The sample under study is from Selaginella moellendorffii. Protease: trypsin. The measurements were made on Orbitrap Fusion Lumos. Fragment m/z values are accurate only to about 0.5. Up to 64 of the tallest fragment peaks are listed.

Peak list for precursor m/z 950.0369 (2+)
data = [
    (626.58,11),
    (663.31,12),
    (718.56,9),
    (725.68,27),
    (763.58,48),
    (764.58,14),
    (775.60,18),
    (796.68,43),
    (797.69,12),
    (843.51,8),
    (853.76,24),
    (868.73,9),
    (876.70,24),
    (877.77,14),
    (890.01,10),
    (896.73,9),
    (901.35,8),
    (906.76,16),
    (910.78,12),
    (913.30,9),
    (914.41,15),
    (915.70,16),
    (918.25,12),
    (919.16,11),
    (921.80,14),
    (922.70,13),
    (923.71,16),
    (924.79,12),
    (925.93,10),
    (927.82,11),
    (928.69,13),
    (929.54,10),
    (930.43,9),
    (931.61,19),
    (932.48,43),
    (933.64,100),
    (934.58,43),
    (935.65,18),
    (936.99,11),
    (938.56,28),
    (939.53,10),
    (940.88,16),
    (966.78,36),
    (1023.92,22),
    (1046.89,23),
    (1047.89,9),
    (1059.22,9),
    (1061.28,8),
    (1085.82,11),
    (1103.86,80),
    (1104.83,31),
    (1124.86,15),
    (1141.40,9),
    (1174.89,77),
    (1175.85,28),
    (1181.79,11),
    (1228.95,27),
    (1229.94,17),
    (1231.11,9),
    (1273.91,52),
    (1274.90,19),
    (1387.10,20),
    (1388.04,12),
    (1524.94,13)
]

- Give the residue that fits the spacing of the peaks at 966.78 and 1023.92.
  Gap: 57.14 | Match: glycine (G) | Residue mass: 57.02

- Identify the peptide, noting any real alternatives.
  {"GKVDILVAGIGTGGTVTGAGR": "99%"}

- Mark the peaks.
  626.58,b6
718.56,y8
725.68,b7
775.60,y9
796.68,b8
797.69,b8 isotope
853.76,b9
876.70,y10
877.77,y10 isotope
915.70,y11-H2O
921.80,y20 2+
933.64,y11
934.58,y11 isotope
966.78,b10
1023.92,b11
1046.89,y12
1047.89,y12 isotope
1085.82,y13-H2O
1103.86,y13
1104.83,y13 isotope
1124.86,b12
1174.89,y14
1175.85,y14 isotope
1273.91,y15
1274.90,y15 isotope
1387.10,y16
1388.04,y16 isotope